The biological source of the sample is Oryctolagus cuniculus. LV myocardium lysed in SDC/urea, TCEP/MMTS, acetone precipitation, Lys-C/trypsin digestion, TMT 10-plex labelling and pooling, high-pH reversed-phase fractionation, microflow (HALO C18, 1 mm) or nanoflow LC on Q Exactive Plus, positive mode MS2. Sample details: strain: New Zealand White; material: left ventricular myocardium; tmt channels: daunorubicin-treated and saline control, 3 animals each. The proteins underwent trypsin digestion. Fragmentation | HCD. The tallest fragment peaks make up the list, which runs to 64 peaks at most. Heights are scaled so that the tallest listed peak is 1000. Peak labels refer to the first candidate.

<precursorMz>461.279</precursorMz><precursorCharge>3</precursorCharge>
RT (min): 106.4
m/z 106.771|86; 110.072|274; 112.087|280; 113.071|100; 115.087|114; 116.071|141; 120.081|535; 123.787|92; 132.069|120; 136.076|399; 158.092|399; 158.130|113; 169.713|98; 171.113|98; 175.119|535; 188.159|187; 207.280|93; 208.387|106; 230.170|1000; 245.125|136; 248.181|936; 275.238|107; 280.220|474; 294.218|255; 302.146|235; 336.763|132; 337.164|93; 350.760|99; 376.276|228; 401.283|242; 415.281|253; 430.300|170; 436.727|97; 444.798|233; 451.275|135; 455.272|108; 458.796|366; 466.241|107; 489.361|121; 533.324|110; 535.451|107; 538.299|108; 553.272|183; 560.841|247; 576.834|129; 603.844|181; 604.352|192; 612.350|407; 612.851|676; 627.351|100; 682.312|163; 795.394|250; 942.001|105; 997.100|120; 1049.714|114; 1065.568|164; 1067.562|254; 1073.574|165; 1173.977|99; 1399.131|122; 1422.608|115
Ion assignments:
  230.170 cleaved tag
  175.119 y(1)
  120.081 imm F
  158.092 y(1)-NH3
  458.796 b(4)^2+
  112.087 imm R-NH3
  294.218 b(1)^2+
  415.281 b(3)^2+
  795.394 y(7)
  560.841 b(6)^2+
  302.146 y(3)-NH3
  604.352 b(7)^2+
  553.272 y(5)
  682.312 y(6)
  245.125 y(2)-NH3
  455.272 precursor-H2O^3+
  466.241 y(4)
  350.760 b(2)^2+
Candidates, best first:
* [+229.1629]-K[+229.1629]IESFGSR [99%]
Molecular formula: C56[13C]8H106N14[15N]2O17
Theoretical neutral mass: 1380.8131 Da
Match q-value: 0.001
Protein match: Peptidyl-prolyl cis-trans isomerase (PPIF, G1T338)
Neutral mass: 1380.815 Da